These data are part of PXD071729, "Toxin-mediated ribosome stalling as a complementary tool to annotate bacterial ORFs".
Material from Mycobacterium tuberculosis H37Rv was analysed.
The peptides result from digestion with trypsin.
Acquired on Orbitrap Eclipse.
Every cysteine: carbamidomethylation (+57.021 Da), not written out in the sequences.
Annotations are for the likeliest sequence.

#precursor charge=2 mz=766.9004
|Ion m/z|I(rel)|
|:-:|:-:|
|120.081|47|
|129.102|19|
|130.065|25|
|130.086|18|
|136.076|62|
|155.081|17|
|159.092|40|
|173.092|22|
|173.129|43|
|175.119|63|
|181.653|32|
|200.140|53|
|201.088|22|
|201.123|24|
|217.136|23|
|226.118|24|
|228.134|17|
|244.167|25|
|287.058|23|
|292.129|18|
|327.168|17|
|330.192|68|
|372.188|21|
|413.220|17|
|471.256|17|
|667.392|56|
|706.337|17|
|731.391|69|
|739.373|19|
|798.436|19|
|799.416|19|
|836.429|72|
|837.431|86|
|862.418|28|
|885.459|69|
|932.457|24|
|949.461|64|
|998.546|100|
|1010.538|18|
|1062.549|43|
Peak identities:
175.119 → y(1)
731.391 → y(6)
862.418 → y(7)
949.461 → y(8)
1062.549 → y(9)
201.123 → b(2)
372.188 → b(4)
471.256 → b(5)
667.392 → y(6)-CH4SO
885.459 → y(8)-CH4SO
998.546 → y(9)-CH4SO
173.129 → a(2)
Interpretation: SLGNVLSMPAM[Oxidation]LQR (prob. 0.98)
Modifications: oxidation on M11
Molecular formula: C64H113N19O20S2
Precursor mass error: +0.8 ppm
Bond coverage: 7 of 13
Protein's organism: Mycobacterium tuberculosis
Measured neutral mass: 1531.786 Da
Stretches of unproven order: S1-L2, G3-N4, P9-Q13